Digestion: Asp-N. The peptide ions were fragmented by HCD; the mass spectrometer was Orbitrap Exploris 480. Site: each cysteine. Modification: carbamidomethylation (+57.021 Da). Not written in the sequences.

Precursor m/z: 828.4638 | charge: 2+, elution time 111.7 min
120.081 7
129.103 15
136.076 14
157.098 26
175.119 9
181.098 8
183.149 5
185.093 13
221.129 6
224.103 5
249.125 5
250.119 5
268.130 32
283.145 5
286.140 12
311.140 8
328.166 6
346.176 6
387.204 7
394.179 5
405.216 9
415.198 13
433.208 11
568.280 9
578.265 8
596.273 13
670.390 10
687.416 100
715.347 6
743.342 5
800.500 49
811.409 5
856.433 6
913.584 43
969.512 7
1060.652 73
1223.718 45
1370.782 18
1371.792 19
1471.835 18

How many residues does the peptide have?
It contains 14 residues.

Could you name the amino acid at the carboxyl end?
Arginine (R)

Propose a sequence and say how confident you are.
SPTFYFLLPSSKIR (confident)

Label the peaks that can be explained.
175.119 = y1; 687.416 = y6; 800.500 = y7; 913.584 = y8; 1060.652 = y9; 1223.718 = y10; 1370.782 = y11; 1471.835 = y12; 185.093 = b2; 286.140 = b3; 433.208 = b4; 596.273 = b5; 743.342 = b6; 856.433 = b7; 969.512 = b8; 670.390 = y6-NH3; 268.130 = b3-H2O; 415.198 = b4-H2O; 578.265 = b5-H2O; 157.098 = a2; 405.216 = a4; 568.280 = a5; 715.347 = a6; 221.129 = int. TF-CO; 249.125 = int. TF; 283.145 = int. FY-CO; 311.140 = int. FY; 328.166 = int. PTF-H2O; 346.176 = int. PTF; 120.081 = F immonium; 136.076 = Y immonium; 1371.792 = y11 isotope